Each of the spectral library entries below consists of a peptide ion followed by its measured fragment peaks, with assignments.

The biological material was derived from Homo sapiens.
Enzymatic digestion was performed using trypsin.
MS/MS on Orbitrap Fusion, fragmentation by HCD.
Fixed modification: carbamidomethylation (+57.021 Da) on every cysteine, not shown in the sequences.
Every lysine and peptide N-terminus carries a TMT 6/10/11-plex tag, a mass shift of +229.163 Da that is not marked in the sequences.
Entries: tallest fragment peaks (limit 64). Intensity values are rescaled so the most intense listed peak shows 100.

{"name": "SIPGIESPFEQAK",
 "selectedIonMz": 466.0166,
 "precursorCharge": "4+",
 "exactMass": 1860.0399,
 "peakList": {"120.08": [45, "imm(F)"], "136.08": 10, "136.19": 3, "143.12": 5, "151.39": 3, "155.08": [12, "internal-PG"], "157.10": [6, "internal-SP-CO"], "173.15": 3, "181.06": 4, "185.09": [9, "internal-SP"], "195.08": 3, "199.07": 8, "217.13": [38, "internal-PF-CO"], "224.16": [3, "y2(2+)"], "226.27": 33, "230.17": [34, "cleaved tag"], "240.10": 7, "245.13": [16, "internal-PF"], "259.96": 3, "279.18": 7, "289.21": [7, "a1"], "296.12": 7, "317.20": [36, "b1"], "332.16": [3, "internal-SPF"], "349.22": 7, "374.17": [14, "internal-PFE"], "375.27": 4, "376.27": [75, "y1"], "397.21": [4, "internal-PGIE"], "402.29": [20, "a2"], "412.28": [5, "b2-H2O"], "417.23": [3, "y5-H2O(2+)"], "429.28": 3, "430.28": [80, "b2"], "437.28": 4, "447.31": [62, "y2"], "458.26": 4, "461.20": [4, "internal-ESPF"], "474.77": [7, "y6(2+)"], "484.24": [5, "internal-PGIES"], "546.28": 3, "556.36": 7, "558.35": [25, "y3-NH3"], "559.34": 3, "575.37": [32, "y3"], "583.36": 5, "584.36": [100, "b4"], "586.33": 3, "669.36": 5, "669.46": 5, "686.40": [6, "y4-H2O"], "687.38": [5, "y4-NH3"], "697.44": [25, "b5"], "704.41": [16, "y4"], "816.39": 8, "826.48": [12, "b6"], "827.48": 4, "851.48": [5, "y5"], "885.53": 4, "895.51": [9, "b7-H2O"], "896.49": 5, "913.52": 13, "914.52": 5}}
How sure: 99%

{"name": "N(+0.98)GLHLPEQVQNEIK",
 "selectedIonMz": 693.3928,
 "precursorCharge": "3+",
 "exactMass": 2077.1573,
 "peakList": {"120.08": 5, "136.08": 3, "176.16": 3, "183.11": 5, "199.11": [13, "internal-PE-CO"], "200.14": [5, "internal-QV-CO"], "226.08": 3, "226.25": 4, "226.28": 5, "227.10": [28, "internal-PE"], "228.13": [5, "internal-QV"], "230.17": [41, "cleaved tag"], "240.10": [3, "internal-EQ-H2O"], "244.13": 10, "248.18": 11, "258.11": [3, "internal-EQ"], "312.69": 19, "326.68": [50, "b4(2+)"], "337.15": [3, "internal-PEQ-H2O"], "345.20": [5, "b1"], "355.16": [49, "internal-PEQ"], "369.23": 3, "372.15": [3, "internal-QNE"], "376.27": [59, "y1"], "383.23": [14, "b5(2+)"], "402.22": [12, "b2"], "421.75": [3, "y5-H2O(2+)"], "426.24": 5, "431.75": [4, "b6(2+)"], "454.23": [6, "internal-PEQV"], "482.27": 3, "487.31": [20, "a3"], "489.36": [32, "y2"], "496.27": [17, "b7(2+)"], "499.34": 4, "504.78": 8, "505.29": 5, "515.30": [66, "b3"], "535.31": [3, "y7-H2O(2+)"], "546.31": 7, "560.30": [15, "b8(2+)"], "562.29": 6, "600.39": [5, "y3-H2O"], "609.84": [4, "b9(2+)"], "618.40": [19, "y3"], "624.37": [29, "a4"], "651.37": 4, "652.36": [100, "b4"], "699.50": 3, "713.44": 5, "715.42": [5, "y4-NH3"], "732.44": [30, "y4"], "737.45": [17, "a5"], "765.44": [49, "b5"], "842.49": [7, "y5-H2O"], "843.48": [20, "y5-NH3"], "860.50": [24, "y5"], "871.47": 4, "959.57": [14, "y6"], "991.54": [5, "b7"], "1070.61": [5, "y7-NH3"], "1087.62": [3, "y7"], "1119.60": [3, "b8"], "1313.71": 7}}
How sure: 99%

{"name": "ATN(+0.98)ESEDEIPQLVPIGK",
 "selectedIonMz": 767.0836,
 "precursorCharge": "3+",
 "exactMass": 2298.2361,
 "peakList": {"175.12": 4, "183.15": 6, "198.12": 4, "217.08": 2, "226.12": 35, "226.26": 5, "230.17": [20, "cleaved tag"], "245.08": 3, "248.18": 4, "301.21": [2, "b1"], "317.20": 4, "322.22": [4, "y4(2+)"], "331.22": 4, "339.20": [21, "internal-IPQ"], "348.22": 2, "365.21": 4, "376.28": [7, "y1"], "402.26": [4, "b2"], "410.28": 2, "420.26": 2, "432.23": 14, "433.30": [19, "y2"], "438.27": [4, "internal-PQLV"], "489.25": 29, "490.25": 37, "517.28": [14, "b3"], "539.34": 8, "546.38": [7, "y3"], "557.34": 2, "574.34": 31, "575.34": 67, "602.34": 41, "603.34": 100, "636.33": 2, "642.44": 3, "643.43": [62, "y4"], "644.83": 4, "645.33": 18, "646.33": [7, "b4"], "667.37": 2, "695.43": 10, "722.41": 10, "731.40": 3, "733.36": 3, "737.40": 2, "738.41": 54, "742.50": [6, "y5"], "847.43": 2, "855.58": [2, "y6"], "862.40": [4, "b6"], "977.43": [15, "b7"], "1078.47": [6, "a8"], "1080.69": [2, "y8"], "1106.47": [35, "b8"], "1161.55": 2, "1162.56": 2, "1191.56": [5, "a9"], "1192.54": 2, "1219.55": [19, "b9"], "1276.59": 2, "1277.60": 3, "1289.66": 4, "1374.66": 2, "1444.65": [2, "b11"]}}
How sure: 99%